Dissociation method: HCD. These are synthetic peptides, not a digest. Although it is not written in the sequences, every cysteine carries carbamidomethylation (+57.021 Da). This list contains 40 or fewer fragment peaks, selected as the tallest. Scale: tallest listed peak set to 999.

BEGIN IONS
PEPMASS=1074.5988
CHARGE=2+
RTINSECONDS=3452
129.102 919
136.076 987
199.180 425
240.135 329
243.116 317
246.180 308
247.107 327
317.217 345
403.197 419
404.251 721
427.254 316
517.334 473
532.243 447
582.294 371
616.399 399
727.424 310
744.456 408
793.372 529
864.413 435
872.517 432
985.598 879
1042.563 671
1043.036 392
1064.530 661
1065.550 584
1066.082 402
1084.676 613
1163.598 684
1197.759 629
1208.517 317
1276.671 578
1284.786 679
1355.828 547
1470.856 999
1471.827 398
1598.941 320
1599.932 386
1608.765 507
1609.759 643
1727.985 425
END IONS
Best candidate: GVYTEKDASLVIQQVLSAVK (high)
Calculated monoisotopic mass: 2147.1838 Da
Cleavages seen: 15 of 19
Residues the ladder does not order: G1-T4, V19-K20
Ion assignments: 129.102 (a2) | 136.076 (imm Y) | 246.180 (y2) | 317.217 (y3) | 403.197 (b4-H2O) | 404.251 (y4) | 517.334 (y5) | 532.243 (b5-H2O) | 582.294 (b11(2+)) | 616.399 (y6) | 727.424 (y7-NH3) | 744.456 (y7) | 793.372 (b7) | 864.413 (b8) | 872.517 (y8) | 985.598 (y9) | 1064.530 (b10) | 1066.082 (prec-NH3(2+)) | 1084.676 (y10) | 1163.598 (b11) | 1197.759 (y11) | 1276.671 (b12) | 1284.786 (y12) | 1355.828 (y13) | 1470.856 (y14) | 1598.941 (y15) | 1599.932 (y15 M+1) | 1727.985 (y16)